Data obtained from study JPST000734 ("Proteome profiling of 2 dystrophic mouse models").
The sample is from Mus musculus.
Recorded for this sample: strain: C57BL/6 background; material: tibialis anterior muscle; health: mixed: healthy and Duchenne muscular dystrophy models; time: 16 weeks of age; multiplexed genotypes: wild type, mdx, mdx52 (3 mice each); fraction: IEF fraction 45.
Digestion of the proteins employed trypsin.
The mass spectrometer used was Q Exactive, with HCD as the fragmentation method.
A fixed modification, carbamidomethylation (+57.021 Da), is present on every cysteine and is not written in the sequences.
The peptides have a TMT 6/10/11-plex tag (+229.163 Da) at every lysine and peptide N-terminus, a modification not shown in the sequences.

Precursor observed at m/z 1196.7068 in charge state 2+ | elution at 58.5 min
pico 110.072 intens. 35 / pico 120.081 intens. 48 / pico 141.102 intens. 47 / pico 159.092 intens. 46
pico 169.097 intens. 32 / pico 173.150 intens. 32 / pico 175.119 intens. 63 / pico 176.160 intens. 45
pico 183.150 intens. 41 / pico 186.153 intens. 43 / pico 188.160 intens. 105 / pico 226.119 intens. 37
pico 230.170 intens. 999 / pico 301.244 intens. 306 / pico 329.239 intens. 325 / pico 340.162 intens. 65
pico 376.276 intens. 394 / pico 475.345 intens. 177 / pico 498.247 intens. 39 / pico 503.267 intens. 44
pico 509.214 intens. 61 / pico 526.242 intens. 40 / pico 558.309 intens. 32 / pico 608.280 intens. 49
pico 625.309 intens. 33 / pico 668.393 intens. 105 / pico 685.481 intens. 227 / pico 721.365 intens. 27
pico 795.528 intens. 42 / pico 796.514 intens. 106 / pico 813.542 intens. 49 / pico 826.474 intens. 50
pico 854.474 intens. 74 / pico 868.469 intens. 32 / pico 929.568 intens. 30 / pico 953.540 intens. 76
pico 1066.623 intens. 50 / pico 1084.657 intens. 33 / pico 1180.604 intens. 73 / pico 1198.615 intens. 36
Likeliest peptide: VPAGNWVLIEGVDQPIVK
Reliability: confident
Competing matches: none close
Formula: C106[13C]8H184N24[15N]2O29 | Precursor error: +2.5 ppm | Share of listed intensity explained: 79% | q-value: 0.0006 | Source protein: 116 kDa U5 small nuclear ribonucleoprotein component (Eftud2, O08810) | Taxon: Mus musculus | Measured neutral mass: 2391.399 Da | Order not fixed by the main ion series: P2-N5, I9-E10, G11-D13, P15-I16
Peak annotations: y(1) 376.276; y(2) 475.345; y(4) 685.481; y(5) 813.542; y(8) 1084.657; b(1) 329.239; b(5) 668.393; b(6) 854.474; b(7) 953.540; b(8) 1066.623; y(5)-NH3 796.514; a(1) 301.244; a(6) 826.474; internal PA-CO 141.102; internal PA 169.097; internal QP 226.119; internal PAGN 340.162; internal PAGNW 526.242; internal PAGNWV 625.309; Imm-W 159.092; intact tag 230.170